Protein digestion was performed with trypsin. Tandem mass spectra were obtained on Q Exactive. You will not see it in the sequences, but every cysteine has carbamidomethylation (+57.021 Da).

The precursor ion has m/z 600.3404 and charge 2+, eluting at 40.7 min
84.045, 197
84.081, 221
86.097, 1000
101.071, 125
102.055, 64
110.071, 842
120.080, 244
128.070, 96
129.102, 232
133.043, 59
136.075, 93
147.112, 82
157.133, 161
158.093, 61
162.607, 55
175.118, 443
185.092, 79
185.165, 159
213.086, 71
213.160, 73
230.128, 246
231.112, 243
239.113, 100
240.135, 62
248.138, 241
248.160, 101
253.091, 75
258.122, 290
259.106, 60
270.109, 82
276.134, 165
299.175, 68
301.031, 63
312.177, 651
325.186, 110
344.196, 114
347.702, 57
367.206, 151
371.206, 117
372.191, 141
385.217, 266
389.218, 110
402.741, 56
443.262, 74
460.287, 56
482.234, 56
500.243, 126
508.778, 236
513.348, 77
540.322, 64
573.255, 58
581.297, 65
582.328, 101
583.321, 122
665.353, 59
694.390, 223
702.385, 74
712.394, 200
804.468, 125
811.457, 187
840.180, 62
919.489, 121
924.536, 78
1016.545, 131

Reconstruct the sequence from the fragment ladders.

The neutral mass calculated from the precursor m/z 600.3404 and charge 2+ is 1198.666 Da.

Here is the y series, read from the C-terminus and starting from water plus a proton (19.018):
y1 147.112: +128.094 = K
y2 248.160: +101.048 = T
y3 385.217: +137.057 = H
y4 500.243: +115.026 = D
y6 712.394: +212.151 = a gap that could be L/I + V
y7 811.457: +99.063 = V
y8 924.536: +113.079 = L/I
Mass difference, last y ion to MH+: 275.14 = a gap that could be F + Q, or K + M(+15.99)

b series from the N-terminal end, starting value H+ (1.007):
b2 276.134: +275.127 = a gap that could be F + Q, or K + M(+15.99)
b3 389.218: +113.084 = L/I

Together the steps give [275.127]LV[212.151]DHTK, with each open stretch written as its mass. I and L are not distinguished.

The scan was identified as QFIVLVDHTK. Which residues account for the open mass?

- QF: calculated 275.127, observed 275.127
- LV: calculated 212.152, observed 212.151
The peptide's calculated mass is 1198.671 Da.

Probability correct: 0.99
Matched peaks: 84.05 is Q-NH3 immonium | 84.08 is K-NH3 immonium | 86.10 is L/I immonium | 101.07 is a1 | 110.07 is H immonium | 120.08 is F immonium | 129.10 is y1-H2O | 147.11 is y1 | 185.17 is IV-CO internal | 213.16 is IV internal | 239.11 is HT internal | 248.14 is a2 | 248.16 is y2 | 253.09 is DH internal | 258.12 is b2-H2O | 259.11 is b2-NH3 | 276.13 is b2 | 347.70 is y6-H2O²⁺ | 367.21 is y3-H2O | 371.21 is b3-H2O | 372.19 is b3-NH3 | 385.22 is y3 | 389.22 is b3 | 482.23 is y4-H2O | 500.24 is y4 | 581.30 is y5-H2O | 694.39 is y6-H2O | 712.39 is y6 | 811.46 is y7 | 924.54 is y8